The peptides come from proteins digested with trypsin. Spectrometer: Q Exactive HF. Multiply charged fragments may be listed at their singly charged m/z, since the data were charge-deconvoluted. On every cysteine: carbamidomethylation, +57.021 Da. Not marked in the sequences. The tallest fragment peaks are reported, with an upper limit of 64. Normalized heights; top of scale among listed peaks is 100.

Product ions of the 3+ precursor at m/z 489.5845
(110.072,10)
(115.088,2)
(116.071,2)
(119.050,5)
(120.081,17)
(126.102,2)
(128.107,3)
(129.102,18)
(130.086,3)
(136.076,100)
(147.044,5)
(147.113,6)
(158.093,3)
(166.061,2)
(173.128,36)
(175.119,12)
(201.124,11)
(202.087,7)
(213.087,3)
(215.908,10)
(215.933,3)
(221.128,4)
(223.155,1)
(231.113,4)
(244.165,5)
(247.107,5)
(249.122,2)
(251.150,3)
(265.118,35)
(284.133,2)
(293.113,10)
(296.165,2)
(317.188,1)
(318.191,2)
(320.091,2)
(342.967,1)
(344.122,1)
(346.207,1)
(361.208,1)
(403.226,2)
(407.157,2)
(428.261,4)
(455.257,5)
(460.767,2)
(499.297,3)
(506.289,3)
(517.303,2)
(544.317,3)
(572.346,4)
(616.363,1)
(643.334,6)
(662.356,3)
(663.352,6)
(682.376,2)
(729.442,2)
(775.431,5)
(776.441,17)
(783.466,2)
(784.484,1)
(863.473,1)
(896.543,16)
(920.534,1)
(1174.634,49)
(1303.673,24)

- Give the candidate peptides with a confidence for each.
  * YEYDQLRAPVGR	very high, 99%

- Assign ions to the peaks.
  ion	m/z
Y immonium	136.076
y1-NH3	158.093
y1	175.119
a2	265.118
b2	293.113
int. YDQ	407.157
y4	428.261
y5	499.297
y9^2	506.289
y11-H2O^2	643.334
y8	896.543
y10	1174.634
y11	1303.673